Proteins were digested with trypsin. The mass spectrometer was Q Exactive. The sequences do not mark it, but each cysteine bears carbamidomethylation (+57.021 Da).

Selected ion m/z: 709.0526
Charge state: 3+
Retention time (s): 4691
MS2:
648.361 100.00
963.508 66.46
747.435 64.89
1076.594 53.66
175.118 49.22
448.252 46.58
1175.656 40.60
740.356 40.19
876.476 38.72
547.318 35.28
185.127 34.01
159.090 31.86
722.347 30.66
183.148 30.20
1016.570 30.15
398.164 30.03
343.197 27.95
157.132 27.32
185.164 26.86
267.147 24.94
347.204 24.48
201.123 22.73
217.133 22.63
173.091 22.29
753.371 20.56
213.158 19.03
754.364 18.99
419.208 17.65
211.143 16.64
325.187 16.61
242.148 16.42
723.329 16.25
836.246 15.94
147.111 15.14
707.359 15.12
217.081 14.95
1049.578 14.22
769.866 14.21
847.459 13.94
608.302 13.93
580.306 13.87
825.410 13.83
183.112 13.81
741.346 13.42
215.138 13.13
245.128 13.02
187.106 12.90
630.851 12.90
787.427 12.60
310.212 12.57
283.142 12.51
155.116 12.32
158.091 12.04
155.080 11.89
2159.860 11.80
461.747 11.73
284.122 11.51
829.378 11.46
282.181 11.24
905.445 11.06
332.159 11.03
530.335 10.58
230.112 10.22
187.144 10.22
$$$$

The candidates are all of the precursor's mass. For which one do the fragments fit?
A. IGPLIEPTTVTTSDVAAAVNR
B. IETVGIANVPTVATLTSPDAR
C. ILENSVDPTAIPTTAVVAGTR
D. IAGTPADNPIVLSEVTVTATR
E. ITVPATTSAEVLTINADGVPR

(D)
Tally of matched b and y ions: 1 for A, 1 for B, 1 for C, 14 for D and 2 for E.

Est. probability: 0.99
Peak labels: TA-H2O internal = 155.080, a2 = 157.132, y1-NH3 = 158.091, TA internal = 173.091, y1 = 175.118, LS-H2O internal = 183.112, PI-CO internal = 183.148, b2 = 185.127, IV-CO internal = 185.164, LS internal = 201.123, PI internal = 211.143, IV internal = 213.158, SE internal = 217.081, AGT internal = 230.112, b3 = 242.148, PAD internal = 284.122, PIV internal = 310.212, b4-H2O = 325.187, b4 = 343.197, y3 = 347.204, PADN internal = 398.164, y4 = 448.252, y5 = 547.318, b7-H2O = 608.302, y6 = 648.361, b8-H2O = 722.347, b8-NH3 = 723.329, b8 = 740.356, y7 = 747.435, y8 = 876.476, y9 = 963.508, y10 = 1076.594, y11 = 1175.656